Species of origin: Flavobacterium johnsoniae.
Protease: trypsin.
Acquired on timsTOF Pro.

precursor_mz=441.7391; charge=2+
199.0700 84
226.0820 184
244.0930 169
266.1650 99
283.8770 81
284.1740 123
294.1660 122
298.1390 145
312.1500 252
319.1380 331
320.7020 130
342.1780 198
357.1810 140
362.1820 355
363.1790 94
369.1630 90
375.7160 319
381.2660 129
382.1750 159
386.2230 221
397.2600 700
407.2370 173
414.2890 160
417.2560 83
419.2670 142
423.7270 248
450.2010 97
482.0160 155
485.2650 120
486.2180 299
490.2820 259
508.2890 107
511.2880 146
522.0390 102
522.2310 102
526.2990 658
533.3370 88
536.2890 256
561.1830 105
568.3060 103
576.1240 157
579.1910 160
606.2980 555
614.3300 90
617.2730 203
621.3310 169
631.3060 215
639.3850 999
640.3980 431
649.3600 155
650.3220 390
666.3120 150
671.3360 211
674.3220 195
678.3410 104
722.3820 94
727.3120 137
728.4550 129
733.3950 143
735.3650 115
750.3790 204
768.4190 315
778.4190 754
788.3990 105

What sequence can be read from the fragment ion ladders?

The precursor has m/z 441.7391 and charge 2+, which gives a neutral mass of 881.464 Da.

y ladder (C-terminus first), start = water + proton (19.018):
y2 284.1740: +265.1562 = a gap that could be H + K
y3 397.2600: +113.0860 = L/I
y4 526.2990: +129.0390 = E
y5 639.3850: +113.0860 = L/I
y6 768.4190: +129.0340 = E
Subtracting the last y ion from MH+: 114.05 = N

In the b series, reading runs from the N-terminus and begins at a proton (1.007):
b2 244.0930: +243.0857 = a gap that could be D + Q, or E + N, or G + W
b3 357.1810: +113.0880 = L/I
b4 486.2180: +129.0370 = E
The last b ion falls 378.24 short of MH+ minus water, which corresponds to a gap (residues unknown)

Partial sequence: NELEL<265.1562>. Any L could be I.

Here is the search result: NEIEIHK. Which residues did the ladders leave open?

HK accounts for the 265.1562 gap (calc. 265.154).
The whole peptide comes to 881.461 Da, against 881.464 measured.

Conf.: 0.95
Fragment annotation: 284.1740 is y2 +HK, 397.2600 is y3 +I, 526.2990 is y4 +E, 639.3850 is y5 +I, 768.4190 is y6 +E, 244.0930 is b2 +NE, 357.1810 is b3 +I, 486.2180 is b4 +E, 508.2890 is y4-H2O, 375.7160 is y6-H2O²⁺, 226.0820 is b2-H2O, 485.2650 is int. EIEI